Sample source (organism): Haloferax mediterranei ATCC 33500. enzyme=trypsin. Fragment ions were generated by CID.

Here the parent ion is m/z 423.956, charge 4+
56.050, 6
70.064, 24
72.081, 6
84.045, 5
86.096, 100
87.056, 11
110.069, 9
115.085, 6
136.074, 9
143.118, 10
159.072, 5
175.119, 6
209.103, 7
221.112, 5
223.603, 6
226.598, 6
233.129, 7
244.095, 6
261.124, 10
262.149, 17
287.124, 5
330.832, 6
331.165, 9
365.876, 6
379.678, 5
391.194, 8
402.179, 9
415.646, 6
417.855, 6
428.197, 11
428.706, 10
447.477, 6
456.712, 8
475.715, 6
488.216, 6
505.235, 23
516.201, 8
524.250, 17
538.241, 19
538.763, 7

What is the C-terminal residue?
R (arginine).

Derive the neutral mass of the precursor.
Neutral mass: 1691.795 Da; formula: (m/z − 1.00728) × 4.

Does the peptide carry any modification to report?
No modification to report.

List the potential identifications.
1. HAEEKYPYGINESR (99%)

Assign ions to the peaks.
70.064 is imm P, 84.045 is imm E-H2O, 86.096 is imm L/I, 87.056 is imm N, 110.069 is imm H, 136.074 is imm Y, 175.119 is y1, 209.103 is b2, 233.129 is YP-CO internal, 244.095 is NE internal, 261.124 is YP internal, 262.149 is y2, 379.678 is b6^2+, 391.194 is y3, 428.197 is b7^2+, 488.216 is y4-NH3, 505.235 is y4, 538.241 is b9^2+

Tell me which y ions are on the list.
y1, y2, y3 and y4.

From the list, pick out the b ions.
b2, b6, b7 and b9.

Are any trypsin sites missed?
The sequence shows 1: after K5.

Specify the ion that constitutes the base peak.
m/z: 86.096 | Ion: imm L/I | Description: the immonium ion of leucine or isoleucine